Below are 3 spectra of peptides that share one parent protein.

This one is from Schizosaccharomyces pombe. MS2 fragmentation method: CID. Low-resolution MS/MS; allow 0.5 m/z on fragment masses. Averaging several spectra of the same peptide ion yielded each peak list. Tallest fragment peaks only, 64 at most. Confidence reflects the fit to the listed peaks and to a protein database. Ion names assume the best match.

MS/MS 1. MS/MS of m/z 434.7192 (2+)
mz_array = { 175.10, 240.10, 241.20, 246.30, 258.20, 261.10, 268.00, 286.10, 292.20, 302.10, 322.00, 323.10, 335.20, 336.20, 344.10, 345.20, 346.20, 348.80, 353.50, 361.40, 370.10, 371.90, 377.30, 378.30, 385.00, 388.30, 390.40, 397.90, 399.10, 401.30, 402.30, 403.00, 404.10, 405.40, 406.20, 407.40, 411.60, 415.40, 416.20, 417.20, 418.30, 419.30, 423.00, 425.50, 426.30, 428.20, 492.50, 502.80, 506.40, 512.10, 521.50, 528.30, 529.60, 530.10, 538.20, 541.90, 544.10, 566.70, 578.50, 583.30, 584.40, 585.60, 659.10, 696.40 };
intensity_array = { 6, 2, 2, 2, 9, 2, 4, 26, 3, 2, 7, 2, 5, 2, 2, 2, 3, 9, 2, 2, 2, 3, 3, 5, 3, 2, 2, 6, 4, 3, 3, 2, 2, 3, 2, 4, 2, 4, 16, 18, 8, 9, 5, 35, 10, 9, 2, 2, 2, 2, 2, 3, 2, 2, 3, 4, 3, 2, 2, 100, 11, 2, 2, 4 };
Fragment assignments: {"175.10": "y1 +R", "583.30": "y4 +FNF", "696.40": "y5 +L", "348.80": "y5^2", "286.10": "b3 +DGL", "416.20": "b4-17", "258.20": "a3", "425.50": "prec-18^2", "584.40": "y4 isotope"}
Peptide: DGLFNFR
Assignment confidence: 95%
Runners-up: none in contention

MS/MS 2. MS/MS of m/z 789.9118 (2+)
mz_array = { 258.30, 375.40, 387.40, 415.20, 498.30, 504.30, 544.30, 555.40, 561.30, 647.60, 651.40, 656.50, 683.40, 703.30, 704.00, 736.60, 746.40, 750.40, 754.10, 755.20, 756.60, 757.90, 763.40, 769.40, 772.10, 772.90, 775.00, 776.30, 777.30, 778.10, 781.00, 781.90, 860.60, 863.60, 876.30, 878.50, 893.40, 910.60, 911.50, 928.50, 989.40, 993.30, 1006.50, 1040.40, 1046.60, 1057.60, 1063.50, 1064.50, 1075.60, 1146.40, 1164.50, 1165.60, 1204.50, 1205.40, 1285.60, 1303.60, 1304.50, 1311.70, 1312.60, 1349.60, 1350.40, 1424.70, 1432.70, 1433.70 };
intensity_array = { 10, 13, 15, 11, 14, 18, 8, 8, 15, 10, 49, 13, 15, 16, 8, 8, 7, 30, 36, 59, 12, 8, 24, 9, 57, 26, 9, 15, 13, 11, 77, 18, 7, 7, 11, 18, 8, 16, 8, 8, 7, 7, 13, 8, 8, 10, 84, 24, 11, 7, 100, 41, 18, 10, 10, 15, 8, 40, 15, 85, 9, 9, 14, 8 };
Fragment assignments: {"504.30": "y4", "651.40": "y5 +F", "750.40": "y6 +V", "878.50": "y7 +Q", "1006.50": "y8 +Q", "1063.50": "y9 +G", "1164.50": "y10 +T", "1311.70": "y11 +F", "656.50": "y11^2", "1424.70": "y12 +L", "415.20": "b4", "928.50": "b9", "1075.60": "b10 +F", "1204.50": "b11 +E", "1303.60": "b12 +V", "1432.70": "b13 +E", "860.60": "y7-18", "989.40": "y8-17", "1046.60": "y9-17", "704.00": "y12-18^2", "498.30": "b5-18", "555.40": "b6-18", "683.40": "b7-18", "1057.60": "b10-18", "1285.60": "b12-18", "781.00": "prec-18^2", "1064.50": "y9 isotope", "1165.60": "y10 isotope", "1205.40": "b11 isotope", "1304.50": "b12 isotope", "1312.60": "y11 isotope", "1433.70": "b13 isotope"}
Peptide: GPLFTGQQVFEVEK
Assignment confidence: 99%
Runners-up: none in contention

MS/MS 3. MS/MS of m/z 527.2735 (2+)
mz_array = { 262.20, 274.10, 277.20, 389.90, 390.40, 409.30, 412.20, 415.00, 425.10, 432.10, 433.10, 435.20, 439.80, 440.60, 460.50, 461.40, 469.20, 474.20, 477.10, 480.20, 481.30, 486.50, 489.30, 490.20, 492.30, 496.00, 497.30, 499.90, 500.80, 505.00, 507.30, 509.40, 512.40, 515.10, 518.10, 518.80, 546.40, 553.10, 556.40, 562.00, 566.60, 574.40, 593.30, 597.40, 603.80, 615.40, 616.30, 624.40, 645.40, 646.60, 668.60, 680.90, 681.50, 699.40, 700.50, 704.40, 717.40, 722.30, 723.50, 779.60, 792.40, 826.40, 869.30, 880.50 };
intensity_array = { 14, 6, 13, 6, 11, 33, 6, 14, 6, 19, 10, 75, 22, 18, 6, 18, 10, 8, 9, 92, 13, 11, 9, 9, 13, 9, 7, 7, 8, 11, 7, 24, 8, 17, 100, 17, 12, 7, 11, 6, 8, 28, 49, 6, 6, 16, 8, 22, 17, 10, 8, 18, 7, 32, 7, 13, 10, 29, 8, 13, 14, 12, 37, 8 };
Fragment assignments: {"262.20": "y2 +SR", "409.30": "y3 +M(ox)", "480.20": "y4 +A", "593.30": "y5 +I", "722.30": "y6 +E", "869.30": "y7 +F", "435.20": "y7^2", "461.40": "b4", "574.40": "b5 +I", "645.40": "b6 +A", "792.40": "b7 +M(ox)", "704.40": "y6-18", "556.40": "b5-18", "518.10": "prec-18^2", "481.30": "y4 isotope"}
Peptide: ALFEIAM(ox)SR
Assignment confidence: 99%
Runners-up: none in contention

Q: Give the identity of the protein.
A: RQC trigger complex helicase rqt2 (rqt2, O60072).